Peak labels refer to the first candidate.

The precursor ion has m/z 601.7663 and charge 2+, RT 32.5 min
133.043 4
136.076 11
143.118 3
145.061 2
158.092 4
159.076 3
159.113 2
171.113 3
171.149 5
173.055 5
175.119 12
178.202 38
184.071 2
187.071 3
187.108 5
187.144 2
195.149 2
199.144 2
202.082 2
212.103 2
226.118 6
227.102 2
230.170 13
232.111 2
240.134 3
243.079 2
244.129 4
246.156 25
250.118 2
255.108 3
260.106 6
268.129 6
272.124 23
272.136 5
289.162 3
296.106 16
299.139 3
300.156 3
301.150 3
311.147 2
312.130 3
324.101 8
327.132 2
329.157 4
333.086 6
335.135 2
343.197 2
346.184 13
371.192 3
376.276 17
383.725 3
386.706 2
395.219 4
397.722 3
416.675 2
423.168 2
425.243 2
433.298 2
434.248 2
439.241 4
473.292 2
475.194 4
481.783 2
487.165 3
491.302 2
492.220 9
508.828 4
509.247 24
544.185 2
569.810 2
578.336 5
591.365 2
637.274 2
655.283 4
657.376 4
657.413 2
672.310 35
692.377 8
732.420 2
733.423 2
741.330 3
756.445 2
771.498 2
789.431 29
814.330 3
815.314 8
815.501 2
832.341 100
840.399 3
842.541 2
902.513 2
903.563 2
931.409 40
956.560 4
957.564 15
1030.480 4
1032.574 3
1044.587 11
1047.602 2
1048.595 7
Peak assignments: {"175.119": "y1", "289.162": "y2", "346.184": "y3", "509.247": "y4", "672.310": "y5", "832.341": "y6", "416.675": "y6²⁺", "931.409": "y7", "1030.480": "y8", "173.055": "b2", "272.124": "b3", "371.192": "b4", "158.092": "y1-NH3", "272.136": "y2-NH3", "329.157": "y3-NH3", "492.220": "y4-NH3", "655.283": "y5-NH3", "815.314": "y6-NH3", "145.061": "a2", "244.129": "a3", "343.197": "a4", "171.149": "int VV-CO", "199.144": "int VV", "232.111": "int VC[Carbamidomethyl]-CO", "260.106": "int VC[Carbamidomethyl]", "296.106": "int C[Carbamidomethyl]Y-CO", "299.139": "int YY-CO", "324.101": "int C[Carbamidomethyl]Y", "327.132": "int YY", "335.135": "int YGN", "423.168": "int VC[Carbamidomethyl]Y", "487.165": "int C[Carbamidomethyl]YY", "544.185": "int C[Carbamidomethyl]YYG", "133.043": "immonium C(cam)", "136.076": "immonium Y"}
Top candidate: GDVVC[Carbamidomethyl]YYGNR (high, 99%)
Chemical formula: C51H75N15O17S
Monoisotopic mass: 1201.5186 Da
Error: -0.5 ppm
Intensity explained: 54%
Bonds covered: 8 of 9
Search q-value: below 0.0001
Protein: Transport and Golgi organization 2 homolog (Tango2, P54797)
Neutral mass: 1201.518 Da
Residues the ladder does not order: G1-D2

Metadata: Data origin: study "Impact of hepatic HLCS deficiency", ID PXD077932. The analysed material came from Mus musculus. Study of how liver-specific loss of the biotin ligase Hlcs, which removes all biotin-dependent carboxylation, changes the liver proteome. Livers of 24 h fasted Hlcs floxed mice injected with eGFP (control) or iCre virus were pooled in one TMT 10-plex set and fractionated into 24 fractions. Sample conditions: run type: fraction series; material: liver; genotype: Hlcs floxed; time: 24 h fasted; tmt mix: eGFP-injected control and iCre-injected Hlcs liver knockout; fraction: 23. Proteolysis: trypsin. Fragmentation: HCD; instrument: Orbitrap Fusion Lumos.